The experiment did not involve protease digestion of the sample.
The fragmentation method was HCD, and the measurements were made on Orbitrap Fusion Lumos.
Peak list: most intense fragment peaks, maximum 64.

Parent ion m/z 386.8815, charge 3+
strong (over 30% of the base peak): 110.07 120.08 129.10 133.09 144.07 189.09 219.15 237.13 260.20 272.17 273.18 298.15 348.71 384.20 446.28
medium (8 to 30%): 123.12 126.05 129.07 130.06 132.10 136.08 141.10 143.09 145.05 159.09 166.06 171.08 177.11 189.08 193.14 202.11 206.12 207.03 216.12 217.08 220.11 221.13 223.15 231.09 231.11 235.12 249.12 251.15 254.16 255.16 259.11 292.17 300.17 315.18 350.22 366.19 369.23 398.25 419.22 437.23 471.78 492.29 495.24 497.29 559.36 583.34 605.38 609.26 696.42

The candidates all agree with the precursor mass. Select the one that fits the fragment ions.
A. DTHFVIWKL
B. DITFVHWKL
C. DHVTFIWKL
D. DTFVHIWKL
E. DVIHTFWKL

Answer: D
Matched fragment ions of the b and y series: 6 for A, 5 for B, 4 for C, 9 for D and 3 for E.

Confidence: high, 99%
Fragment assignments:
- 120.08: imm(F)
- 189.09: a2
- 384.20: internal-FVH
- 348.71: y5²⁺
- 260.20: y2
- 110.07: imm(H)
- 446.28: y3
- 350.22: internal-VHI
- 696.42: y5
- 497.29: internal-FVHI
- 398.25: y6²⁺
- 437.23: internal-HIW
- 559.36: y4
- 132.10: y1
- 217.08: b2
- 159.09: imm(W)
- 471.78: y7²⁺